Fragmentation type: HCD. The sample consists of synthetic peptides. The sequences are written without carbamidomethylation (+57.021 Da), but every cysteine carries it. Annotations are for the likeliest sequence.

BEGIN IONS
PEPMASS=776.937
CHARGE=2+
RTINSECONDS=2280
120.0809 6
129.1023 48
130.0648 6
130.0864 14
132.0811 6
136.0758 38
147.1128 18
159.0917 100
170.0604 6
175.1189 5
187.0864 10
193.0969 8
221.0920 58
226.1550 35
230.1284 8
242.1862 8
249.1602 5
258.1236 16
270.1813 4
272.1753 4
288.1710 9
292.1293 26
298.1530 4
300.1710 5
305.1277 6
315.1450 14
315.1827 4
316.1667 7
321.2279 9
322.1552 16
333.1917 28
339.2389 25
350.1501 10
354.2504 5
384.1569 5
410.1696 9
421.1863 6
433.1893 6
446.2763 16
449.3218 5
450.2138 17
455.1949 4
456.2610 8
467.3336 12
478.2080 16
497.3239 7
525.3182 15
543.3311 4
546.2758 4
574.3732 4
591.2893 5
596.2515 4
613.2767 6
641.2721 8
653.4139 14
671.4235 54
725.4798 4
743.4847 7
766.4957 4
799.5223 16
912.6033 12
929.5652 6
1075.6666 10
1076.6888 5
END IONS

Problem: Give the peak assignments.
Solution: 129.10 (y1-H2O+), 130.09 (y1-NH3+), 136.08 (immonium Y), 147.11 (y1+), 159.09 (immonium W), 193.10 (a2+), 221.09 (b2+), 226.16 (KP internal), 230.13 (AW-CO internal), 242.19 (LK internal), 258.12 (AW internal), 272.18 (LW-CO internal), 292.13 (b3+), 300.17 (LW internal), 315.15 (GAW internal), 315.18 (y2-H2O+), 316.17 (y2-NH3+), 322.16 (WY-CO internal), 333.19 (y2+), 339.24 (LKP internal), 350.15 (WY internal), 354.25 (KPK internal), 421.19 (AWY internal), 446.28 (y3+), 450.21 (a4+), 467.33 (LKPK internal), 478.21 (b4+), 525.32 (PKLW internal), 574.37 (y4+), 613.28 (a5+), 641.27 (b5+), 671.42 (y5+), 799.52 (y6+), 912.60 (y7+), 1075.67 (y8+)

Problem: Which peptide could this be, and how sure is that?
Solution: YGAWYLKPKLWK [secure]

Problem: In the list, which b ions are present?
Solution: b2, b3, b4 and b5.

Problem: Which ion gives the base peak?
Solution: The annotation at m/z 159.0917 is immonium W, which stands for the immonium ion of tryptophan.